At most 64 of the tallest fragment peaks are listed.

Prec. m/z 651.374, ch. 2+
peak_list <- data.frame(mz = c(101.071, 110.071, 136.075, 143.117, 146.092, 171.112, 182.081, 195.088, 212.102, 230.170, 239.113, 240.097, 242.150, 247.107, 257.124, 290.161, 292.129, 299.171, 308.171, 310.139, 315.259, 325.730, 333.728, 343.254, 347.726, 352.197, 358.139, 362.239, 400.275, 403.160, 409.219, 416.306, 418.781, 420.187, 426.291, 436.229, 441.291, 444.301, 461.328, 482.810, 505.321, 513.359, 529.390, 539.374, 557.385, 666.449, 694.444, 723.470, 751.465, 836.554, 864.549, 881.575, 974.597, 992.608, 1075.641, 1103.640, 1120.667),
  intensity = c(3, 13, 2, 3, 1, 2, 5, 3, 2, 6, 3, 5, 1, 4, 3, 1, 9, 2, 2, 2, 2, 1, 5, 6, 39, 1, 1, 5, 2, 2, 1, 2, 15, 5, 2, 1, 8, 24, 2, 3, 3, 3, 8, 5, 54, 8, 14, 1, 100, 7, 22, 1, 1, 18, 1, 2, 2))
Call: (tmt)-LTLHGLQQY [near certain]
PTMs: a TMT 6/10/11-plex tag on the N-terminus
Formula: C57[13C]4H97N14[15N]O16
Monoisotopic mass: 1300.7342 Da
Intensity explained: 85%
Bonds covered: 8 of 8
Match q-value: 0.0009
Neutral mass: 1300.733 Da
Fragment matches: {"y1+": 182.081, "y2+": 310.139, "b1+": 343.254, "b2+": 444.301, "b3+": 557.385, "b4+": 694.444, "b4++": 347.726, "b5+": 751.465, "b6+": 864.549, "b7+": 992.608, "b8+": 1120.667, "y2-H2O+": 292.129, "y3-H2O+": 420.187, "b2-H2O+": 426.291, "b3-H2O+": 539.374, "b7-H2O+": 974.597, "b8-NH3+": 1103.640, "a1+": 315.259, "a2+": 416.306, "a3+": 529.390, "a4+": 666.449, "a5+": 723.470, "a6+": 836.554, "int(GL-CO)": 143.117, "int(GL)": 171.112, "int(HG)": 195.088, "int(LQ)": 242.150, "int(QQ)": 257.124, "int(GLQ)": 299.171, "int(LHG)": 308.171, "int(TLH)": 352.197, "int(TLHG)": 409.219, "int(HGLQ)": 436.229, "immonium Q": 101.071, "immonium H": 110.071, "immonium Y": 136.075, "tag ion": 230.170}

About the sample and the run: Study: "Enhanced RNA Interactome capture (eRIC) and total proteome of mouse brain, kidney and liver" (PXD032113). Taxonomy: Mus musculus. Sample details: strain: C57BL/6J; genotype: wild type. The digestion used trypsin. The data come from Orbitrap Fusion Lumos.